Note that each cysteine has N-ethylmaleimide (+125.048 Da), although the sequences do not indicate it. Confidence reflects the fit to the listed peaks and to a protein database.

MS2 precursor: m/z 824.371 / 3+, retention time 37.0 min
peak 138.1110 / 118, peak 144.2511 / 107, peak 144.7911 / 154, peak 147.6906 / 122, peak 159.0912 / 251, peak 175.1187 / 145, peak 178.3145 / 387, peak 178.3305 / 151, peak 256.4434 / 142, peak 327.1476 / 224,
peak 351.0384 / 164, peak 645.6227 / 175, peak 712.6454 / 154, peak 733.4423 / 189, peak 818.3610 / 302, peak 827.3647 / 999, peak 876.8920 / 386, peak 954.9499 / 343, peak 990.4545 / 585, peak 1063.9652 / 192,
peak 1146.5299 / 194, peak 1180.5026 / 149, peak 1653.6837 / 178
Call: ASWM(ox)AGVVPSHEGETQQGNANER
Probability: 90%
Molecular formula: C101H155N33O38S
Cleavages seen: 7 of 22
Protein's organism: Rhodotorula toruloides
Measured neutral mass: 2470.091 Da
Peak identities: y1 = 175.1187, y10 = 1146.5299, y15(2+) = 827.3647, y16(2+) = 876.8920, y18(2+) = 954.9499, y19(2+) = 990.4545, y20(2+) = 1063.9652, b3-H2O = 327.1476, precursor-H2O(3+) = 818.3610, W immonium = 159.0912

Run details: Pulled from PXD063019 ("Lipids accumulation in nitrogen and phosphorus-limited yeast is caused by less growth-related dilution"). Organisms in this study: Yarrowia lipolytica and Rhodotorula toruloides. Experimental condition: strain: IFO0880; material: cells; method: label-free data-dependent acquisition, Orbitrap Fusion Lumos. The digest was prepared with trypsin. The data were collected using HCD fragmentation.